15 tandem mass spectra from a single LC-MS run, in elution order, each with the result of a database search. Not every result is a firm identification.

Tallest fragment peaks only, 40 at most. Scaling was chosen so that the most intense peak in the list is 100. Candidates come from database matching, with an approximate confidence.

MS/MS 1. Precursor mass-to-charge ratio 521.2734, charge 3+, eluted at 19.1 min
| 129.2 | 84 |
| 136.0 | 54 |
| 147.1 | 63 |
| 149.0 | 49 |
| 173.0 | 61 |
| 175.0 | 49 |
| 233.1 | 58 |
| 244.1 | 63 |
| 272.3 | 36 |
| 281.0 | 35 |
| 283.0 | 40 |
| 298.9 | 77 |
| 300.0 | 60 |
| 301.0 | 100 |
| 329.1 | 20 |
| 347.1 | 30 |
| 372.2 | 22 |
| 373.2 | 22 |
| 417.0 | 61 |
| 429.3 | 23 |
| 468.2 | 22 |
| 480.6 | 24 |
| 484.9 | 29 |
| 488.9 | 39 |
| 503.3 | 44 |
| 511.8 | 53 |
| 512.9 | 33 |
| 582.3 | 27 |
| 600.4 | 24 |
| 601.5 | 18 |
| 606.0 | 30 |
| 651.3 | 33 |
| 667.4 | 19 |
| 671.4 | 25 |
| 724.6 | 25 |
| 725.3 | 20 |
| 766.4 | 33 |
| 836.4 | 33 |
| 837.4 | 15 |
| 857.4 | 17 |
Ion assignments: 147.1 y1 +K; 244.1 y2 +P; 372.2 y3 +K; 857.4 y7; 429.3 y7²⁺; 651.3 y11²⁺; 468.2 y4-NH3; 582.3 y5-NH3; 233.1 a2
First choice: IFVCNQEENIKPK
How sure: very high, 99%
Modifications: none; Calculated monoisotopic mass: 1560.7970 Da; Mass error: +0.9 ppm; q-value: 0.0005

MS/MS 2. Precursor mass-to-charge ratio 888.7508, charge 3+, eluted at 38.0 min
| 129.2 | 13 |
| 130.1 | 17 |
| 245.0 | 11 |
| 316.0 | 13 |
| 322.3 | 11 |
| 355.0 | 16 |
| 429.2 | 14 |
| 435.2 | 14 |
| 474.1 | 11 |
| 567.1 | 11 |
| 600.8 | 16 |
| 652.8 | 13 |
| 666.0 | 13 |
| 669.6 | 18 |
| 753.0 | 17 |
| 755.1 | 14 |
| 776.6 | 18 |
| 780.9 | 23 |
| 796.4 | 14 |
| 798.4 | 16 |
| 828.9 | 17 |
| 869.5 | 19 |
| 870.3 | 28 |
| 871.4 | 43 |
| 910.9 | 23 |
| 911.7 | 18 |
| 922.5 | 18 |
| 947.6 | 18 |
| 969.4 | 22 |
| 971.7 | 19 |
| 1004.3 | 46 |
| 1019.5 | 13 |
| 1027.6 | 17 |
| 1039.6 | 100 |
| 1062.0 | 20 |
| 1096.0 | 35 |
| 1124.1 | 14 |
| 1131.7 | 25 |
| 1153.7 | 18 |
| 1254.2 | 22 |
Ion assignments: 796.4 y13²⁺; 910.9 y15²⁺ +TK; 1004.3 y17²⁺ +AD; 1039.6 y18²⁺ +A; 1096.0 y19²⁺ +L; 1131.7 y20²⁺ +A; 474.1 b5; 798.4 y6-H2O
First choice: ASDEALAADTKEEETGTEWERVAR
How sure: high, 90%
Modifications: none; Calculated monoisotopic mass: 2663.2311 Da; Mass error: -0.2 ppm; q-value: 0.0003; Source protein: Clathrin light chain (cltb.S, A0A8J1MQ88)

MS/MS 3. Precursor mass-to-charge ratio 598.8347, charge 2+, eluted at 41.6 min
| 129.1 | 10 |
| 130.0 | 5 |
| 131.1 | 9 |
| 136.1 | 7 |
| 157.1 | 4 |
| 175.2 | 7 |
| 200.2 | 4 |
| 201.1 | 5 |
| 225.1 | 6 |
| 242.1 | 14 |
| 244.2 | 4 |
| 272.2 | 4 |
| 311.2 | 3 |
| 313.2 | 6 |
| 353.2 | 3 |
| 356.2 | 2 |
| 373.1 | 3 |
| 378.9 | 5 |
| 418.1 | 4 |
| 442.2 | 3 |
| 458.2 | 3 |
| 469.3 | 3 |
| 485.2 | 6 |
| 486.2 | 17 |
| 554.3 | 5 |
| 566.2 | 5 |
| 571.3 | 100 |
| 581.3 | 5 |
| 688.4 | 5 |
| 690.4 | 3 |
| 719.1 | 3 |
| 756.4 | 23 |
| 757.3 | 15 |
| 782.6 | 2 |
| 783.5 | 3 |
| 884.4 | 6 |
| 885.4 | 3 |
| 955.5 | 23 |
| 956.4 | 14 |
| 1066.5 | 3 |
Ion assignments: 175.2 y1 +R; 756.4 y6; 378.9 y6²⁺; 884.4 y7 +Q; 955.5 y8 +A; 242.1 b2 +LQ; 313.2 b3 +A; 157.1 y1-H2O; 1066.5 y9-NH3; 225.1 b2-NH3; 885.4 y7 iso1; 956.4 y8 iso1
First choice: LQAQPEELLR
How sure: moderate, 80%
Lower-ranked matches: other (very low, 20%)

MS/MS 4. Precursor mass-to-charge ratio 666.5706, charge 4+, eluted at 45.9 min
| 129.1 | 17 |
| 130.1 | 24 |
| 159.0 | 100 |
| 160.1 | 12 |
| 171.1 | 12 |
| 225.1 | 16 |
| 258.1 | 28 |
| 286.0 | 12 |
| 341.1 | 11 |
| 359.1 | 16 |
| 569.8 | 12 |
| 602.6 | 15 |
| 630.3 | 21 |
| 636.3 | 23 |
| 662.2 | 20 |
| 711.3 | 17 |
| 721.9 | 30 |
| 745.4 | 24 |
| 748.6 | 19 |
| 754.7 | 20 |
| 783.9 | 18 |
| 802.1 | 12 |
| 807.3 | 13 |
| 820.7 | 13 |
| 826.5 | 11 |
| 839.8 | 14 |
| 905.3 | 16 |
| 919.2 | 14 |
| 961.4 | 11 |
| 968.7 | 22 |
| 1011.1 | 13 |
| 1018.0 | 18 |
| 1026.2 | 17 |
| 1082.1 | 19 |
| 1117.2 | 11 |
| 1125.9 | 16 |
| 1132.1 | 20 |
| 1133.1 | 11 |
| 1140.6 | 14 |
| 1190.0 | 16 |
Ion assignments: -
First choice: unidentified

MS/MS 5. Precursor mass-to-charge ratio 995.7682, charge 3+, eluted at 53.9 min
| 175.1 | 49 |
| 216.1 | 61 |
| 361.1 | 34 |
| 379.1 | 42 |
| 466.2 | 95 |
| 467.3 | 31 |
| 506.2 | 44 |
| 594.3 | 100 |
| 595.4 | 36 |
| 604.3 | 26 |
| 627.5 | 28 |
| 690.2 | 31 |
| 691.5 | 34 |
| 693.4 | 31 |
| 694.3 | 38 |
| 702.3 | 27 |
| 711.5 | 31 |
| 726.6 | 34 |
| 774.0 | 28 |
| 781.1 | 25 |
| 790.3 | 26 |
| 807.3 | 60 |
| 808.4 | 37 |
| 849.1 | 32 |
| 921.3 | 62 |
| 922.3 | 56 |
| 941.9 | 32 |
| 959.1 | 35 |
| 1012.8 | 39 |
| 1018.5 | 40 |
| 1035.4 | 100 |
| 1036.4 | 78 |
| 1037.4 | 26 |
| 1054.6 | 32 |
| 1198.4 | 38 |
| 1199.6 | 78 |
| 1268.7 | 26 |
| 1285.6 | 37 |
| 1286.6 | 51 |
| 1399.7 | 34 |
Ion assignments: 175.1 y1 +R; 379.1 y3 +GF; 466.2 y4 +S; 594.3 y5 +Q; 693.4 y6 +V; 807.3 y7 +N; 1035.4 y9 +NN; 1198.4 y10 +Y; 1285.6 y11 +S; 1399.7 y12 +N; 774.0 y13²⁺ +F; 216.1 b2 +SQ; 790.3 b8; 361.1 y3-H2O; 1268.7 y11-NH3; 467.3 y4 iso1; 595.4 y5 iso1; 808.4 y7 iso1; 1036.4 y9 iso1
First choice: SQNGFGAQNYNGNSFNSYNNNVQSGFR
How sure: very high, 99%
Modifications: none; Calculated monoisotopic mass: 2984.2822 Da; Mass error: +0.2 ppm; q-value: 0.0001

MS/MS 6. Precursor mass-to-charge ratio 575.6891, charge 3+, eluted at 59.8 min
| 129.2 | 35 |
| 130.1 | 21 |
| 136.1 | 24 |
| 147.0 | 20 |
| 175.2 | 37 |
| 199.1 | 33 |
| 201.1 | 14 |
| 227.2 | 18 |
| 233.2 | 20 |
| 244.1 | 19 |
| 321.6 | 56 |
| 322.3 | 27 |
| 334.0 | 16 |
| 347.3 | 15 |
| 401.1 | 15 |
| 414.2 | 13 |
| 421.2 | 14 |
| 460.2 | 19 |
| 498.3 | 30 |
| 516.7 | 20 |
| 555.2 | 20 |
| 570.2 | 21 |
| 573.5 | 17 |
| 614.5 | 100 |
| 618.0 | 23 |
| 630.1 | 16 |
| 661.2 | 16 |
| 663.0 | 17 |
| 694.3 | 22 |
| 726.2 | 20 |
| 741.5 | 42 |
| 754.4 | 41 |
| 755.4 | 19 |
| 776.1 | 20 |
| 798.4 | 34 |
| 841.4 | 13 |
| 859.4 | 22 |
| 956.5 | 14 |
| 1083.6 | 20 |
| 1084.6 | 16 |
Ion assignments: 175.2 y1 +R; 321.6 y5²⁺; 516.7 y8²⁺ +FLE; 614.5 y10²⁺ +PV; 227.2 b2 +IL; 498.3 b4 +RD; 694.3 b6 +PV; 841.4 b7 +F; 421.2 b7²⁺; 1083.6 b9 +LE; 776.1 b13²⁺; 754.4 y6-NH3; 663.0 y11-H2O²⁺; 199.1 a2; 755.4 y6-NH3 iso1; 1084.6 b9 iso1
First choice: ILRDPVFLEVRVLR
How sure: high, 90%
Modifications: none; Calculated monoisotopic mass: 1724.0461 Da; Mass error: -0.4 ppm; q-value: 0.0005; Source protein: Zona pellucida sperm-binding protein 4 (zp4.S, Q91673)

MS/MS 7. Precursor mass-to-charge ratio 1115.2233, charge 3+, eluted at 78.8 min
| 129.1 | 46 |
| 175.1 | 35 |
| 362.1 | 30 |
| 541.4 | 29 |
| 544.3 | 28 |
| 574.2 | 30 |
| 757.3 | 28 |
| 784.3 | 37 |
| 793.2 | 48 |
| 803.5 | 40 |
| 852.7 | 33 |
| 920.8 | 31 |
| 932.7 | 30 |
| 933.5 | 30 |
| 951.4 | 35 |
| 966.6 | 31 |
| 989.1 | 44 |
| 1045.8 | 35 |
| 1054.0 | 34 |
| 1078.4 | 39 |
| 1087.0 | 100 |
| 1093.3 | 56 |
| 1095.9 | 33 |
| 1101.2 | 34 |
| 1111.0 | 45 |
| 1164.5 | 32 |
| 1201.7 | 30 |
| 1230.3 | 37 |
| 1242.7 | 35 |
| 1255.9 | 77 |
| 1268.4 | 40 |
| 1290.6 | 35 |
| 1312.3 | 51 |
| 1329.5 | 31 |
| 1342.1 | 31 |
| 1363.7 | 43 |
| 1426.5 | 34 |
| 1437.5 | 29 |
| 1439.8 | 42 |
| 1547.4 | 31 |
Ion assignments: 175.1 y1 +R; 541.4 y4 +IRP; 784.3 y6 +QD; 1078.4 y19²⁺; 1255.9 y22²⁺ +LLK; 1312.3 y23²⁺ +I; 1426.5 y25²⁺ +DI; 951.4 y25³⁺; 989.1 y26³⁺ +I; 1547.4 y27²⁺ +E
First choice: YSEIDIILLKGDVEEDEAVPDSEQDIRPR
How sure: high, 90%
Modifications: none; Calculated monoisotopic mass: 3342.6467 Da; Mass error: +0.4 ppm; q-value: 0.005

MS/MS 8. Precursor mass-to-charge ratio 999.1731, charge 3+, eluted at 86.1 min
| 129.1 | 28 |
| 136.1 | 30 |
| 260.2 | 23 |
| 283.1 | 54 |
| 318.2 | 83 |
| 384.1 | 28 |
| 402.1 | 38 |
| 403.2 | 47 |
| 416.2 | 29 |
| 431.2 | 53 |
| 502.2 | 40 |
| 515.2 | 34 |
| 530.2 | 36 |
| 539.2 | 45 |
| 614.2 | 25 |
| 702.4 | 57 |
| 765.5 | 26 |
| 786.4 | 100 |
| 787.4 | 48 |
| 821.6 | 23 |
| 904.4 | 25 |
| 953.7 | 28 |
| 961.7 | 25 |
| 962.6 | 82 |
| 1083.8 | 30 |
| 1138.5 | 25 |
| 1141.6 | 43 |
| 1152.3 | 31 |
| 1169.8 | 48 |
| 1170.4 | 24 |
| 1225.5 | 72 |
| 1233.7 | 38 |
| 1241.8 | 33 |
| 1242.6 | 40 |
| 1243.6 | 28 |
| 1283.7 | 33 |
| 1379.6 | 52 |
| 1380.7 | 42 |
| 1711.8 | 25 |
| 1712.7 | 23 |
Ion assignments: 416.2 y3 +QIR; 786.4 y7; 1141.6 y11; 1242.6 y12 +T; 1379.6 y13 +H; 961.7 y17²⁺; 1083.8 y20²⁺ +GSV; 1169.8 y22²⁺ +GD; 1233.7 y23²⁺ +Q; 318.2 b3 +GPY; 431.2 b4 +L; 530.2 b5 +V; 1170.4 b12; 904.4 y16-H2O²⁺; 953.7 y17-NH3²⁺; 403.2 a4; 136.1 Y immonium; 787.4 y7 iso1; 1243.6 y12 iso1; 1380.7 y13 iso1
First choice: GPYLVQGDGSVPFWIHTGNAIPSADQIR
How sure: high, 90%
Modifications: none; Calculated monoisotopic mass: 2994.4988 Da; Mass error: -0.4 ppm; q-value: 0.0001; Source protein: Protein ERGIC-53 (lman1.L, A0A1L8I2Q0)

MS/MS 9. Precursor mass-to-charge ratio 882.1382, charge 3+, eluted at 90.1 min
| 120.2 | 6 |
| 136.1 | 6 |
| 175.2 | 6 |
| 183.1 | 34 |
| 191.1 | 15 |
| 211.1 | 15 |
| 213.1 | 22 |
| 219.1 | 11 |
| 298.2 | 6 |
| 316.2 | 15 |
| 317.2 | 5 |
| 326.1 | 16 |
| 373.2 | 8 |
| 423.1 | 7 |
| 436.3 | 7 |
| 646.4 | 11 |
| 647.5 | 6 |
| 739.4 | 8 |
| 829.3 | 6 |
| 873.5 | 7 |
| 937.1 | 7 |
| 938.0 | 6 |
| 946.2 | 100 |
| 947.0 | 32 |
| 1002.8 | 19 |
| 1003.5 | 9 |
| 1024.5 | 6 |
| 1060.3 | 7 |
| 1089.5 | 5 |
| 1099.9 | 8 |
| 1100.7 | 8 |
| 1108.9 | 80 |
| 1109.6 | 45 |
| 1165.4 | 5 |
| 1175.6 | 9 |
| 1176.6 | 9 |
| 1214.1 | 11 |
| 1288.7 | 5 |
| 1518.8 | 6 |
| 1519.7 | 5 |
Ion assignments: 175.2 y1 +R; 646.4 y5; 373.2 y6²⁺ +V; 873.5 y7 +Q; 1175.6 y10 +SSQ; 1288.7 y11 +L; 1518.8 y13 +TE; 946.2 y16²⁺ +PFQ; 1002.8 y17²⁺ +I; 1060.3 y18²⁺ +D; 1108.9 y19²⁺ +P; 739.4 y19³⁺; 1165.4 y20²⁺ +L; 1214.1 y21²⁺ +P; 219.1 b2 +AF; 316.2 b3 +P; 937.1 y16-H2O²⁺; 298.2 b3-H2O; 1109.6 b10-NH3; 191.1 a2; 1099.9 y19-H2O²⁺ or y19-NH3²⁺; 120.2 F immonium; 647.5 y5 iso1; 1519.7 y13 iso1
First choice: AFPLPDIPFQTELSSQQVTLKER
How sure: very high, 99%
Modifications: none; Calculated monoisotopic mass: 2643.3908 Da; Mass error: +0.7 ppm; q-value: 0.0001

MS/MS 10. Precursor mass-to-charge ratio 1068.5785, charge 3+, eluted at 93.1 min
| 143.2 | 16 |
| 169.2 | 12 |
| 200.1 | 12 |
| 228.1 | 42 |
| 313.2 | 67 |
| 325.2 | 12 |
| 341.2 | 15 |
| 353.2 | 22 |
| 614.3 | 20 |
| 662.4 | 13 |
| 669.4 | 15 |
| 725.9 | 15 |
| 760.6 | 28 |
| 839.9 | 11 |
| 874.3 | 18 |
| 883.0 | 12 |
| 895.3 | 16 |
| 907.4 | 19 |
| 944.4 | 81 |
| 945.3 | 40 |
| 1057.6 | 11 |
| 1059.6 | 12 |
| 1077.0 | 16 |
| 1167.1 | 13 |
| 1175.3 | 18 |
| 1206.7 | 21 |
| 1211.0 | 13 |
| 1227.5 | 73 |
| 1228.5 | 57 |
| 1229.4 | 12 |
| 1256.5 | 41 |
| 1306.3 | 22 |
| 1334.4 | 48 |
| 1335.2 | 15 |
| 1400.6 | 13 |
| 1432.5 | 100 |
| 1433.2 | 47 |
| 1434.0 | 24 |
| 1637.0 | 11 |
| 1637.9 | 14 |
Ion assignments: 662.4 y6; 944.4 y9 +PAN; 1059.6 y10 +D; 1227.5 y12 +PA; 614.3 y12²⁺; 1206.7 y23²⁺; 1256.5 y24²⁺ +V; 1334.4 y26²⁺ +GV; 1432.5 y28²⁺ +PV; 228.1 b3 +LGG; 341.2 b4 +I; 839.9 b17²⁺; 143.2 a2; 313.2 a4; 200.1 a3 or y2-H2O; 945.3 y9 iso1; 1228.5 y12 iso1
First choice: LGGIPVGVVAVETRTVELSVPADPANLDSEAK
How sure: high, 90%
Modifications: none; Calculated monoisotopic mass: 3202.7085 Da; Mass error: +1.6 ppm; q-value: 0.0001

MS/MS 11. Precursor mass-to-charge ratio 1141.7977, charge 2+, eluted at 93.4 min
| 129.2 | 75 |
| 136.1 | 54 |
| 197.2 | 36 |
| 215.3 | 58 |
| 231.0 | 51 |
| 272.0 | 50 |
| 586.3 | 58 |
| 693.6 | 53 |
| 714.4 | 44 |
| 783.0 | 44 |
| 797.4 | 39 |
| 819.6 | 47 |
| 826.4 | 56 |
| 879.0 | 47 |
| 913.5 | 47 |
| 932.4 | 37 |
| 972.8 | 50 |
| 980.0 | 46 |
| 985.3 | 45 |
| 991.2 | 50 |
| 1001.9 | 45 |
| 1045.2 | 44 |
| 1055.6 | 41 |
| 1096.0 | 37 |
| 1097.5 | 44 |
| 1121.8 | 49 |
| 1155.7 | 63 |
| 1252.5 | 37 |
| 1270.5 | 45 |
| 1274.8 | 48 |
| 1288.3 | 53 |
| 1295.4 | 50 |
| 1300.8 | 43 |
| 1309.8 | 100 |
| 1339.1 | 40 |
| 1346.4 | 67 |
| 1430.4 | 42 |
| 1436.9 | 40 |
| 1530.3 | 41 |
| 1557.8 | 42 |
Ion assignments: -
First choice: not identified

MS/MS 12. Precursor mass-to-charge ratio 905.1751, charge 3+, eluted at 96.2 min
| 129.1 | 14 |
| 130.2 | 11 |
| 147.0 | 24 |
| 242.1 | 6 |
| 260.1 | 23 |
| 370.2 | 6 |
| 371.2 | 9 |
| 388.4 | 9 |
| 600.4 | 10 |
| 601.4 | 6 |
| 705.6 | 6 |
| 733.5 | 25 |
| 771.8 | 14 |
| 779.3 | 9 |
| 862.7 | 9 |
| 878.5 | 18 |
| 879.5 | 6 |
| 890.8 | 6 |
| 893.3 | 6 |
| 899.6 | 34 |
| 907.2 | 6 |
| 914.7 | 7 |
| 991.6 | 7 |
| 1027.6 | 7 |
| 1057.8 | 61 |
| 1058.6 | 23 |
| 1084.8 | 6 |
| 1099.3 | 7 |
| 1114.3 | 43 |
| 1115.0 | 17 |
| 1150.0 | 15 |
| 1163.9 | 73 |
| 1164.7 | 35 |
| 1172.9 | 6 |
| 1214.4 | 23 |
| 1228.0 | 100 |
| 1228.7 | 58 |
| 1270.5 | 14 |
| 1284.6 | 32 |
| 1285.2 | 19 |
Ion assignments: 147.0 y1 +K; 260.1 y2 +I; 388.4 y3 +Q; 600.4 y5 +LV; 1099.3 y19²⁺; 733.5 y19³⁺; 771.8 y20³⁺ +D; 1214.4 y21²⁺ +D; 862.7 y23³⁺ +GT; 129.1 b2 +GA; 1057.8 b20²⁺; 705.6 b20³⁺; 1114.3 b21²⁺ +L; 1163.9 b22²⁺ +V; 1228.0 b23²⁺ +Q; 242.1 y2-H2O; 370.2 y3-H2O; 371.2 y3-NH3; 1027.6 y9-NH3; 899.6 p-H2O³⁺
First choice: GAGTDDSTLIRIIVTRSEIDLVQIK
How sure: high, 90%
Modifications: none; Calculated monoisotopic mass: 2712.5022 Da; Mass error: +0.5 ppm; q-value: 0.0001

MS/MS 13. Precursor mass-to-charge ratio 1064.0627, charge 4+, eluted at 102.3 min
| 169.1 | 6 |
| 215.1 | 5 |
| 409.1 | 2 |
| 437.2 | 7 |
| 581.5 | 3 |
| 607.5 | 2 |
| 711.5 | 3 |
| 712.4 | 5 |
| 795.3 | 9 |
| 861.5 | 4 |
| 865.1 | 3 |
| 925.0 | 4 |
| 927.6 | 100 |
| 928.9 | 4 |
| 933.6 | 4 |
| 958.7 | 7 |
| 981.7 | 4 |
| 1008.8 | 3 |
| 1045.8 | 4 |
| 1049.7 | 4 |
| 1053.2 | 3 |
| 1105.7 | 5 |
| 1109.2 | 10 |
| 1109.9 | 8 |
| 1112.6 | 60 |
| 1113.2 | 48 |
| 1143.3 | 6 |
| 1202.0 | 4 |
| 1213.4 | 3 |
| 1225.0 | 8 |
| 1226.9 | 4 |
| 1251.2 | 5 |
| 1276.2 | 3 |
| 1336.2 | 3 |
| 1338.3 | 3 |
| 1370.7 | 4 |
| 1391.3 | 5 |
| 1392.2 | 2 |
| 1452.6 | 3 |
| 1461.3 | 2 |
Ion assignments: -
First choice: unassigned

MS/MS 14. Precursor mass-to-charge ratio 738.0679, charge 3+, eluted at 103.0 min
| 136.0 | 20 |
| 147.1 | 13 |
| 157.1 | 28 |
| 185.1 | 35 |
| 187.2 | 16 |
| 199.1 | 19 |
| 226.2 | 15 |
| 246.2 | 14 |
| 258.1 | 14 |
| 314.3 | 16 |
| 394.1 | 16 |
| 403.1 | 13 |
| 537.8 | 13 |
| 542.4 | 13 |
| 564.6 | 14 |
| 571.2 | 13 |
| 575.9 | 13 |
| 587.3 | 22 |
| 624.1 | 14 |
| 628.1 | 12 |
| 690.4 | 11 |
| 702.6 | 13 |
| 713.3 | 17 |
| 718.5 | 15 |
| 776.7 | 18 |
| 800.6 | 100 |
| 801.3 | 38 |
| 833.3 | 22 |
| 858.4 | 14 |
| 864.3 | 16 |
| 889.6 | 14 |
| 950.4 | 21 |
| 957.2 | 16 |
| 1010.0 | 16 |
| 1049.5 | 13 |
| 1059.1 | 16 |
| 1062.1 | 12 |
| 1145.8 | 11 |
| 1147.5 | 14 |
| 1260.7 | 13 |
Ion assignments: 147.1 y1 +K; 246.2 y2 +V; 1145.8 y9; 1260.7 y10 +D; 800.6 y13²⁺ +PEL; 950.4 y16²⁺ +SLV; 185.1 b2 +AL; 314.3 b3 +E; 713.3 b13²⁺; 564.6 y9-H2O²⁺; 1062.1 y18-H2O²⁺; 1049.5 b10-H2O; 157.1 a2
First choice: ALESLVPELDEIDRLSWVK
How sure: high, 90%
Modifications: none; Calculated monoisotopic mass: 2211.1787 Da; Mass error: +1.4 ppm; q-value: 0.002

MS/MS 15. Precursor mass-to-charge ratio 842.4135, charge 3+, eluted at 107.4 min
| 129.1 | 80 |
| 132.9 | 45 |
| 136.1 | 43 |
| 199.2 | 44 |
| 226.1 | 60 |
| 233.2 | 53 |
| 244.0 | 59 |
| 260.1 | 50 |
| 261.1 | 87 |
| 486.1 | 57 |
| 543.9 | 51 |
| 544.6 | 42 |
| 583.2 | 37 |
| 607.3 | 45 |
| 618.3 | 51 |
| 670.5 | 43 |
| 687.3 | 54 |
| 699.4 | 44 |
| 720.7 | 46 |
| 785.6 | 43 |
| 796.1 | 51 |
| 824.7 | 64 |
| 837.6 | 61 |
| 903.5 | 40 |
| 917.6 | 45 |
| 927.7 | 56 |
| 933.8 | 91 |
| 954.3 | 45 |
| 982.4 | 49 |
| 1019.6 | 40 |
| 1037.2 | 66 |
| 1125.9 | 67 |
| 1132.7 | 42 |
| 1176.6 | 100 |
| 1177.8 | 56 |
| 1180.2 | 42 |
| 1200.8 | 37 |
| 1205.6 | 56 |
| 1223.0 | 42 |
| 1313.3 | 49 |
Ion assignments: 1176.6 y11; 687.3 b6; 982.4 b18-H2O²⁺; 233.2 a2; 261.1 y2 or b2; 1177.8 y11 iso1
First choice: LFNQLAGDDM[Oxidation]EVSATELMGILNK
How sure: high, 85%
Lower-ranked matches: LFNQLAGDDMEVSATELM[Oxidation]GILNK (very low, 5%)
Modifications: oxidation on M10; Calculated monoisotopic mass: 2524.2189 Da; Mass error: -0.1 ppm; Source protein: Calpain small subunit 1 (capns2.L, A0A1L8F971)

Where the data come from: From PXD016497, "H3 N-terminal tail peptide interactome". In terms of species, the sample is from Xenopus laevis. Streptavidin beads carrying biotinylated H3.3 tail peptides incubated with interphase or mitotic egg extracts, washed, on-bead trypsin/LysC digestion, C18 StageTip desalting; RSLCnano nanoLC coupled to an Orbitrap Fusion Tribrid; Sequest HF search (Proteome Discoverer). The sample: material: egg extract; extract: biotinylated H3.3 N-terminal tail peptide pull-down, streptavidin beads. Proteins were subjected to digestion with trypsin. Fragmentation type: HCD. MS2 resolution: low (0.5 m/z tolerance).